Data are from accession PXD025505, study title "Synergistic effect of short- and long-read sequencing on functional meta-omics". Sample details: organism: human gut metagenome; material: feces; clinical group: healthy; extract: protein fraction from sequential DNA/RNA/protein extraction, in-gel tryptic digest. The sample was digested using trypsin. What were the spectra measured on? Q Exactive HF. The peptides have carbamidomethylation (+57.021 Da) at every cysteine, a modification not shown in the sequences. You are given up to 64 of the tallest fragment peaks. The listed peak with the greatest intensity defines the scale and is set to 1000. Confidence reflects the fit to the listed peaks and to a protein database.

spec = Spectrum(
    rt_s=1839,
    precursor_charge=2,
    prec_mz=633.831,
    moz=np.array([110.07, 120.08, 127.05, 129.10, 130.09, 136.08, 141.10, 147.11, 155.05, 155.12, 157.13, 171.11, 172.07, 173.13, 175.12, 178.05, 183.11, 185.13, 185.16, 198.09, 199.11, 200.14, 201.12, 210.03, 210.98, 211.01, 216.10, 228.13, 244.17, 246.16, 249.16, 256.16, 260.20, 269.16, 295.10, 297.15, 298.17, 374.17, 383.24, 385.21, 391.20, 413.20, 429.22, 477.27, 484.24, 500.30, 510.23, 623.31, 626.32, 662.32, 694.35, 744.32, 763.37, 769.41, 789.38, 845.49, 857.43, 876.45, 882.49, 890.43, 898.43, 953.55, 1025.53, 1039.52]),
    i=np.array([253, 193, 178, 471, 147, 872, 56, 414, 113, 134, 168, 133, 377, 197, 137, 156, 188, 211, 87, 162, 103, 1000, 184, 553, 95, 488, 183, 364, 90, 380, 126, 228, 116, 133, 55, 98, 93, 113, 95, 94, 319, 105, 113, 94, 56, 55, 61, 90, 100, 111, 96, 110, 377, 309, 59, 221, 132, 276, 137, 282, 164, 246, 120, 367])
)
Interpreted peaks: 147.11 y1 +K, 662.32 y6, 763.37 y7 +T, 876.45 y8 +I, 1039.52 y9 +Y, 228.13 b2 +NL, 391.20 b3 +Y, 129.10 y1-H2O, 130.09 y1-NH3, 201.12 y2-NH3, 374.17 b3-NH3, 200.14 a2, 110.07 immonium H, 136.08 immonium Y
Ranked matches:
1. NLYITSGHYAK: confident
Theoretical neutral mass: 1265.6404 Da | Bonds covered: 5 of 10 | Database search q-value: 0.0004 | Precursor neutral mass: 1265.647 Da